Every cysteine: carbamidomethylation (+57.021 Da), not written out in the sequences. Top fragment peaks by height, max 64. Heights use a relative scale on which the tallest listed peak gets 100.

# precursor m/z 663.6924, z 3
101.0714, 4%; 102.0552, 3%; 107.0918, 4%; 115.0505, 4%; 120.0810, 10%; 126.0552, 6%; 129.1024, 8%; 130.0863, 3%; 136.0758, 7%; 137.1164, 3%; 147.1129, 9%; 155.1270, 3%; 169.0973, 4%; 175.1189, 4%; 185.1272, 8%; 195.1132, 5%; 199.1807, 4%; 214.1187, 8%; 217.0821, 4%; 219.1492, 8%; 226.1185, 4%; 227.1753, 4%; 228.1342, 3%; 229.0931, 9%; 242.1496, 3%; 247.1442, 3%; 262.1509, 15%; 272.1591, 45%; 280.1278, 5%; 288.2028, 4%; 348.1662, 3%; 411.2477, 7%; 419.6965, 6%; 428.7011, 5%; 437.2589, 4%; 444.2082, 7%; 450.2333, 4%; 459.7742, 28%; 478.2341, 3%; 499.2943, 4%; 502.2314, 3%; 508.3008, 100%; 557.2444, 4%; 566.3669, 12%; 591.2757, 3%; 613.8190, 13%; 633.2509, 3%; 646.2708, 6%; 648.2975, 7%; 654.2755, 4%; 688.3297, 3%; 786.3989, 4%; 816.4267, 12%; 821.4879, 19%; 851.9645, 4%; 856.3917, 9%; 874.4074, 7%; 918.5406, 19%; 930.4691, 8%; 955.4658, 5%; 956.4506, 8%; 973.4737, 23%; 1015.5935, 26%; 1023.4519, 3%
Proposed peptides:
1. (+43.01)-NKPGPYSSVPPPSAPPPKK via the M+1 peak [90%]
Formula: C91H142N24O26
Calculated monoisotopic mass: 1987.0527 Da
Intensity explained: 55%
Bonds covered: 7 of 18
From protein: Nucleolar and coiled-body phosphoprotein 1 (NOLC1, Q14978)
Species: Homo sapiens
Order taken from the database: N1-K2, P3-S8, P12-A14, P15-K18
Fragment ions: 129.1024 is y1-H2O, 130.0863 is y1-NH3, 136.0758 is imm(Y), 147.1129 is y1, 169.0973 is internal AP, 195.1132 is internal PP, 411.2477 is y8++, 428.7011 is b8-H2O++, 450.2333 is internal PPPSA, 459.7742 is y9++, 478.2341 is b9-H2O++, 499.2943 is y10-H2O++, 502.2314 is internal PGPYS, 508.3008 is y10++, 566.3669 is y5, 821.4879 is y8, 851.9645 is y17++, 856.3917 is b8-H2O, 874.4074 is b8, 918.5406 is y9, 955.4658 is b9-H2O, 956.4506 is b9-NH3, 973.4737 is b9, 1015.5935 is y10

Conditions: The sample material stems from Homo sapiens. Sample details: material: cells; strain: 143B.TK- and its rho0 derivative (mixed); method: SILAC labelling, Q Exactive; silac mix: rho0 cells versus parental 143B.TK- cells. The proteins had been digested by trypsin. Ion dissociation was performed by HCD.